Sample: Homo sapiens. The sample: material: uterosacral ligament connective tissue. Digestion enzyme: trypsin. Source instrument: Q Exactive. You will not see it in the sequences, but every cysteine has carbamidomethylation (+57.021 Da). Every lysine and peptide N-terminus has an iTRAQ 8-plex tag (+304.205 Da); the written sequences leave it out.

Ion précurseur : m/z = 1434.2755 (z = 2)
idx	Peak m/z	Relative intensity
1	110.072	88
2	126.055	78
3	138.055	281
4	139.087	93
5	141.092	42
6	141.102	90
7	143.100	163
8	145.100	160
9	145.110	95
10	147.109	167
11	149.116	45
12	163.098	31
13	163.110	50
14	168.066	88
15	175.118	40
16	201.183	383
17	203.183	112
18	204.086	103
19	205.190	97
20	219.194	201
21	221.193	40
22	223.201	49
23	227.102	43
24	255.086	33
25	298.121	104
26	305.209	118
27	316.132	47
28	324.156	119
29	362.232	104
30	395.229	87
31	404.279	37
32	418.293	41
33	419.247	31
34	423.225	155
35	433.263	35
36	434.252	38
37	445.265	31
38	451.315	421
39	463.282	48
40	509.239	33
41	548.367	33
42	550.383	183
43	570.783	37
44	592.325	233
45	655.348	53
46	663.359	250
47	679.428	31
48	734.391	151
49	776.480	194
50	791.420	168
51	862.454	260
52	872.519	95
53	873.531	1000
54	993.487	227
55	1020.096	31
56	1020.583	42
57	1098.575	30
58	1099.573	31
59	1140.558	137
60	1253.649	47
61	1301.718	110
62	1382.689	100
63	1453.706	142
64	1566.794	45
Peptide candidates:
  GTEAAGAMFLEAIPMSIPPEVK - 99%
PTMs: only the fixed ones
Elemental formula: C115[13C]14H211N29[15N]2O37S2
Monoisotopic mass: 2866.5434 Da
Share of listed intensity explained: 58%
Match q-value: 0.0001
From protein: Alpha-1-antitrypsin (SERPINA1, P01009)
Assignments:
mz,ion
227.102,PE internal
298.121,PMS-H2O internal
305.209,cleaved tag
316.132,PMS internal
324.156,PPE internal
362.232,b1
395.229,SIPP internal
423.225,PPEV internal
445.265,b2-H2O
451.315,y1
463.282,b2
550.383,y2
592.325,b3
663.359,b4
679.428,y3
734.391,b5
776.480,y4
791.420,b6
862.454,b7
873.531,y5
993.487,b8
1140.558,b9
1253.649,b10
1382.689,b11
1453.706,b12
1566.794,b13